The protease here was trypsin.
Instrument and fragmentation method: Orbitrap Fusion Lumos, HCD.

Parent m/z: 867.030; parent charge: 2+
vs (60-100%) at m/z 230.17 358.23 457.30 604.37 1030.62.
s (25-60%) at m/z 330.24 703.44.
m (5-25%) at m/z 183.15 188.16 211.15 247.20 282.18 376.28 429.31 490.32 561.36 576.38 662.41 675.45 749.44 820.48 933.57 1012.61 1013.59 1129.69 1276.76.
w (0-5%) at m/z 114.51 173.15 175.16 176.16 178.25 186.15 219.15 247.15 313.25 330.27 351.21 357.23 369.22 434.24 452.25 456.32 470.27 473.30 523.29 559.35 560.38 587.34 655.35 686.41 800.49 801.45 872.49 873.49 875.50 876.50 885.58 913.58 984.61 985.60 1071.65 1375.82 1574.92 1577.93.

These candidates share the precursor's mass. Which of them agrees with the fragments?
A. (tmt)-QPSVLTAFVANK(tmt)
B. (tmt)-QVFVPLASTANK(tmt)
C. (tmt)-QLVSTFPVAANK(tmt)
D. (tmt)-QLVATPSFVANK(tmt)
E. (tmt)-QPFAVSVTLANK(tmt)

B ((tmt)-QVFVPLASTANK(tmt)). Matched b and y ions: 5 for A, 19 for B, 5 for C, 5 for D and 5 for E.

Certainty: 99%
Ions assigned:
b3 604.37
b1 358.23
y8 1030.62
whole tag 230.17
b2 457.30
b4 703.44
a1 330.24
a3 576.38
a2 429.31
y5 749.44
y1 376.28
y2 490.32
y6 820.48
a4 675.45
y3 561.36
y4 662.41
y9 1129.69
y10 1276.76
internal-PLA 282.18
y7 933.57
internal-PL 211.15
y8-18 1012.61
y8-17 1013.59
internal-PL-28 183.15
y11 1375.82
b6 913.58
b7 984.61
internal-VF 247.15
internal-VF-28 219.15
internal-PLAS 369.22
y2-17 473.30
b3-17 587.34
b8 1071.65
b4-17 686.41
b5 800.49
a6 885.58
internal-PLAST 470.27